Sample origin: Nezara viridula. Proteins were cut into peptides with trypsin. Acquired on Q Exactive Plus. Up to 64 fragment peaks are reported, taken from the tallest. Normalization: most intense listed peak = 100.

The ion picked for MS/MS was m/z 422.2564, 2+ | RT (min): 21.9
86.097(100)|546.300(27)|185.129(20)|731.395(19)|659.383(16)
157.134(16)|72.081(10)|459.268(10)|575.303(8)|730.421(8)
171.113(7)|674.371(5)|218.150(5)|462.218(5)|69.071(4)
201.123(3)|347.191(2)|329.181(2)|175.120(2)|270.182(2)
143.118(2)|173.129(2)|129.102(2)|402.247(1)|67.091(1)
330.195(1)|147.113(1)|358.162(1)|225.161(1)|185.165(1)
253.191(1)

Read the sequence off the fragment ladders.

A neutral mass of 842.498 Da follows from the precursor at m/z 422.2564 with charge 2+.

y series, C-terminal residue first, counted from water plus a proton (19.018):
y1 175.120: +156.102 = R
y? 402.247: +227.127 = a gap consistent with A + R, or L/I + N, or Q + V
y? 459.268: +57.021 = G
y? 546.300: +87.032 = S
y? 659.383: +113.083 = L/I
y? 730.421: +71.038 = A
The whole peptide (MH+) lies 113.08 above the last y ion, matching L/I

Sequence with mass gaps: LALSG(227.127 Da)R. Leu and Ile weigh the same, so both are written L.

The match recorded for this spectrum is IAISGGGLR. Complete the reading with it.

- GGL: calculated 227.127, observed 227.127
Calculated mass 842.497 Da; observed 842.498 Da.

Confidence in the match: confident, 99%
Assignments: 86.097: Imm-L/I, 546.300: y6+, 185.129: b2+, 659.383: y7+, 157.134: a2+, 459.268: y5+, 730.421: y8+, 201.123: int. IS, 329.181: int. AISG, 175.120: y1+, 173.129: int. IS-CO, 402.247: y4+, 330.195: y7++
Likely interfering peptide: IGVLDEAK/2 at m/z 422.74, with 147.113: y1+, 171.113: b2+, 218.150: y2+, 270.182: b3+, 347.191: y3+, 462.218: y4+, 575.303: y5+, 674.371: y6+, 731.395: y7+